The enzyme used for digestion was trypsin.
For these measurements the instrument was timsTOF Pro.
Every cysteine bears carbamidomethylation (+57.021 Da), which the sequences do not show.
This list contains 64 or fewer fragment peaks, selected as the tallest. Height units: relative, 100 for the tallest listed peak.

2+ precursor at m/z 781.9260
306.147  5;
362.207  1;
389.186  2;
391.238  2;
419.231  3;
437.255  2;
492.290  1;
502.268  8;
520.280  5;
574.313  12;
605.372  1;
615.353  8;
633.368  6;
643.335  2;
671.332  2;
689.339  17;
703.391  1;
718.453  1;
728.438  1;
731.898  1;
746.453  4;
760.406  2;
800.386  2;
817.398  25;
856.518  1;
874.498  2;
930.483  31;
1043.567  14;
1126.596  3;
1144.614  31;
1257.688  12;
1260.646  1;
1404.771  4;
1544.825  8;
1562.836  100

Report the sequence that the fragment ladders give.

The precursor at m/z 781.9260, charge 2+, has a neutral mass of 1561.837 Da.

y ladder from the C-terminus, baseline water + proton = 19.018:
y? 437.255: +418.237 = a stretch of undetermined residues
y? 574.313: +137.058 = H
y? 689.339: +115.026 = maybe D
y? 817.398: +128.059 = Q
y? 930.483: +113.085 = L/I
y? 1043.567: +113.084 = L/I
y? 1144.614: +101.047 = T
y? 1257.688: +113.074 = L/I
y? 1404.771: +147.083 = F
Going from the last y ion to the whole peptide (MH+): 158.07 = tentatively A + S, or G + T, order unknown

Beginning at a proton (1.007), read the b ions from the N-terminus:
b? 306.147: +305.140 = a stretch of undetermined residues
b? 419.231: +113.084 = L/I
b? 520.280: +101.049 = T
b? 633.368: +113.088 = L/I
b? 746.453: +113.085 = L/I
b? 874.498: +128.045 = Q
b? 1126.596: +252.098 = tentatively D + H, order unknown
Last b ion to whole peptide (MH+, less water): 418.24 = a stretch of undetermined residues

Putting the steps together: [gap 158.07]FLTLLQ[gap 115.026]H[gap 418.237]. This is not a full sequence. Read L as L or I.

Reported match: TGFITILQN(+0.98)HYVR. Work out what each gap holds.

TG accounts for the 158.07 gap (calc. 158.069).
N(+0.98) accounts for the 115.026 gap (calc. 115.027).
YVR accounts for the 418.237 gap (calc. 418.233).
The peptide's calculated mass is 1561.825 Da.

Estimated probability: 0.98
Fragment ions:
  437.255 y3
  574.313 y4
  689.339 y5
  817.398 y6
  930.483 y7
  1043.567 y8
  1144.614 y9
  1257.688 y10
  1404.771 y11
  306.147 b3
  419.231 b4
  520.280 b5
  633.368 b6
  746.453 b7
  874.498 b8
  1126.596 b10
  502.268 b5-H2O
  615.353 b6-H2O
  728.438 b7-H2O
  391.238 a4
  605.372 a6
  718.453 a7
  1562.836 precursor
  362.207 internal FIT